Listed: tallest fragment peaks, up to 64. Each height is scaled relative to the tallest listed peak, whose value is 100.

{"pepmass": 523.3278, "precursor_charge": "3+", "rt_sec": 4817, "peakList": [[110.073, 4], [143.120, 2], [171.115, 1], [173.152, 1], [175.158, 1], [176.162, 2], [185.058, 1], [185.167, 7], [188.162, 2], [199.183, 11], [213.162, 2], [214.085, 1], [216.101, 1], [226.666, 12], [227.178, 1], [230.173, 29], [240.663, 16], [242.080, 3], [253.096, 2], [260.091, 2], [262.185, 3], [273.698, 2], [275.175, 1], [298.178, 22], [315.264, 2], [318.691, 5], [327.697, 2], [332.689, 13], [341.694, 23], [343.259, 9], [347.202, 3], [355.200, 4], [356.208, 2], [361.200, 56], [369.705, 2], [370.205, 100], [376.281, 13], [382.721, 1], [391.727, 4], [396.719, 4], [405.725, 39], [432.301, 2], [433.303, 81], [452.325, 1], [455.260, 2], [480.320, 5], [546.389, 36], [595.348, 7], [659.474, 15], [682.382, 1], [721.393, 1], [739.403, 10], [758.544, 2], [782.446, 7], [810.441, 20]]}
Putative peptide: [TMT6plex]-LHDSGAVLLGK[TMT6plex] - 99%
Modifications: a TMT 6/10/11-plex tag on the N-terminus and a TMT 6/10/11-plex tag on K11
Elemental formula: C65[13C]8H124N16[15N]2O19
Monoisotopic mass: 1566.9499 Da
Error: +7.4 ppm
Matched intensity: 92%
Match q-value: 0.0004
Protein: Glutamyl-tRNA(Gln) amidotransferase subunit A (gatA, B8FP46)
Precursor neutral mass: 1566.962 Da
Residues whose order the peaks leave open: none
What each peak is: 110.073 is immonium H; 143.120 is internal AV-CO; 171.115 is internal AV; 185.167 is internal VL-CO; 199.183 is internal LL-CO; 213.162 is internal VL; 216.101 is internal SGA; 227.178 is internal LL; 230.173 is cleaved tag; 240.663 is b2++; 242.080 is internal DSG-H2O; 253.096 is internal HD; 260.091 is internal DSG; 273.698 is y3++; 298.178 is b3++; 315.264 is a1; 332.689 is b4-H2O++; 341.694 is b4++; 343.259 is b1; 361.200 is b5-H2O++; 370.205 is b5++; 376.281 is y1; 396.719 is b6-H2O++; 405.725 is b6++; 433.303 is y2; 452.325 is a2; 455.260 is b7++; 480.320 is b2; 546.389 is y3; 595.348 is b3; 659.474 is y4; 682.382 is b4; 721.393 is b5-H2O; 739.403 is b5; 758.544 is y5; 782.446 is a6; 810.441 is b6

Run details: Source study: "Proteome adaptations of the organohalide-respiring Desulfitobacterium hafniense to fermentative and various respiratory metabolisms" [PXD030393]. The sample was taken from Desulfitobacterium hafniense DCB-2. The sample: strain: DCB-2; material: cells; extract: OFF-Gel peptide fraction; fraction: 09. The proteins were cleaved with trypsin. The instrument in this experiment was Orbitrap Fusion Lumos; ions were fragmented by HCD.